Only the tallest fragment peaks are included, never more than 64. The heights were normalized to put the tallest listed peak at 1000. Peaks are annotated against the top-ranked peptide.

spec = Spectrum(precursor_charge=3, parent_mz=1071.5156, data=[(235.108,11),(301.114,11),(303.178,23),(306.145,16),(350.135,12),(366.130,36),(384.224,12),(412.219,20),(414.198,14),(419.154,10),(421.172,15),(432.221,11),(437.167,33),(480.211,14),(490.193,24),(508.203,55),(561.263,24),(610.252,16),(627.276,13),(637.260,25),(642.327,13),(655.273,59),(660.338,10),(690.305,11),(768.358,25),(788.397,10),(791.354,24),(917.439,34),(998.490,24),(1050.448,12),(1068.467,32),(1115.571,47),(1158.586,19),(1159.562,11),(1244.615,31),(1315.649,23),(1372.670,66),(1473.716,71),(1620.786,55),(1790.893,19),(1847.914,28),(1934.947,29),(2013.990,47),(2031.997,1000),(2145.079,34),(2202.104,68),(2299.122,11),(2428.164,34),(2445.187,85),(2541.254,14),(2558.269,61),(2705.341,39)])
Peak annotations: y(2) +QR = 303.178, y(3) +E = 432.221, y(4) +E = 561.263, y(5) +E = 690.305, y(6) +T = 791.354, y(9) +VPK = 1115.571, y(10) +E = 1244.615, y(11) +A = 1315.649, y(12) +G = 1372.670, y(13) +T = 1473.716, y(14) +F = 1620.786, y(16) +GL = 1790.893, y(17) +G = 1847.914, y(18) +S = 1934.947, y(19) +P = 2031.997, y(20) +I = 2145.079, y(21) +G = 2202.104, y(22)++ +N = 1158.586, y(23) +E = 2445.187, y(24) +I = 2558.269, y(25) +F = 2705.341, b(3) +SDY = 366.130, b(4) +A = 437.167, b(5) +A = 508.203, b(6) +F = 655.273, b(7) +I = 768.358, b(10) +ENG = 1068.467, y(8)-H2O = 998.490, y(19)-H2O = 2013.990, y(22)-NH3 = 2299.122, y(23)-NH3 = 2428.164, y(24)-NH3 = 2541.254, b(4)-H2O = 419.154, b(5)-H2O = 490.193, b(6)-H2O = 637.260, b(10)-H2O = 1050.448, a(5) = 480.211, a(6) = 627.276, YA internal = 235.108, ENG internal = 301.114, YAA internal = 306.145, DYA internal = 350.135, PSGGL internal = 412.219, IENG internal = 414.198, DYAA internal = 421.172
Leading candidate: SDYAAFIENGIPSGGLFTGAEVPKTEEEQR (0.99)
PTMs: none | Formula: C141H214N36O50 | Calculated monoisotopic mass: 3211.5310 Da | Precursor error: -1.9 ppm | Cleavages seen: 23 of 29 | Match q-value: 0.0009 | From protein: Peptide hydrolase (BJF96_g2107, A0A2J8CBT3) | Residues: 378-407 | Species: Verticillium dahliae | Precursor neutral mass: 3211.525 Da

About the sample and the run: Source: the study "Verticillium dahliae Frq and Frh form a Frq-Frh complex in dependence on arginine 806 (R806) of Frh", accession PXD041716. The sample under study is from Verticillium dahliae JR2. Recorded for this sample: strain: JR2; material: mycelium; medium: simulated xylem medium; time: 2 days; extract: GFP pull-down eluate. The proteins had been digested by trypsin. Instrument: Q Exactive HF. Note that fragments of known charge are reported as if singly charged.